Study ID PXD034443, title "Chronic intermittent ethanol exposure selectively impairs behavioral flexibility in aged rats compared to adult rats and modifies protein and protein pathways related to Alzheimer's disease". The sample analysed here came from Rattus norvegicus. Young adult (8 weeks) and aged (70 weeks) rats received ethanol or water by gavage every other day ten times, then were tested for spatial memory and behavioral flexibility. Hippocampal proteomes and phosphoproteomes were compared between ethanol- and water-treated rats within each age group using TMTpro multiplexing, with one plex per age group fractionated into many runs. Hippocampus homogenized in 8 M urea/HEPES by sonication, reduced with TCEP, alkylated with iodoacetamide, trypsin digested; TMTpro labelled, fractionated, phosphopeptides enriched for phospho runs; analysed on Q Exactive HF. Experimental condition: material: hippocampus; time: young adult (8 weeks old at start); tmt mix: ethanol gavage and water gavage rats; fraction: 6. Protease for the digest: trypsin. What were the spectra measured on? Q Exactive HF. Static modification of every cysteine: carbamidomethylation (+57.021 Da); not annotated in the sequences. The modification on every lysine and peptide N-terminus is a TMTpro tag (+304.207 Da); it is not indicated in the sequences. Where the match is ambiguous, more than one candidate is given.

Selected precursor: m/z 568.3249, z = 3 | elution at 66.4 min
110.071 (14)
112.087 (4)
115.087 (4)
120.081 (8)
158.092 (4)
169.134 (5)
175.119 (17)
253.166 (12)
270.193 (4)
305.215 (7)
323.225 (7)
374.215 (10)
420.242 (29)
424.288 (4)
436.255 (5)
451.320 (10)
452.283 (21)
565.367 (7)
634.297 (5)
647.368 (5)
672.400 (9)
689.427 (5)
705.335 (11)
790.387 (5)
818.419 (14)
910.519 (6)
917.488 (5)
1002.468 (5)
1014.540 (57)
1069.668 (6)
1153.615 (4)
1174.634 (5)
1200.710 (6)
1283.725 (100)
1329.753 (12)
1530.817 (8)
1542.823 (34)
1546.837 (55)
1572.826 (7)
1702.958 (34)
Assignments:
* 175.119 = y1
* 374.215 = y3
* 634.297 = y5
* 705.335 = y6
* 818.419 = y7
* 917.488 = y8
* 1014.540 = y9
* 1283.725 = y11
* 420.242 = b1
* 689.427 = b3
* 1069.668 = b7
* 1200.710 = b8
* 1329.753 = b9
* 158.092 = y1-NH3
* 1153.615 = y10-NH3
* 672.400 = b3-NH3
* 1702.958 = p
* 270.193 = internal LR
* 112.087 = immonium R-NH3
* 305.215 = cleaved tag
Matches:
1. DLRPVLAMEAQR (prob. 99%)
PTMs: only the fixed ones
Chemical formula: C67[13C]7H128N20[15N]2O21S
Precursor error: +0.5 ppm
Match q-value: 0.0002
Species: Rattus norvegicus
Measured neutral mass: 1701.953 Da
Order not shown by the fragments: L2-R3, A10-Q11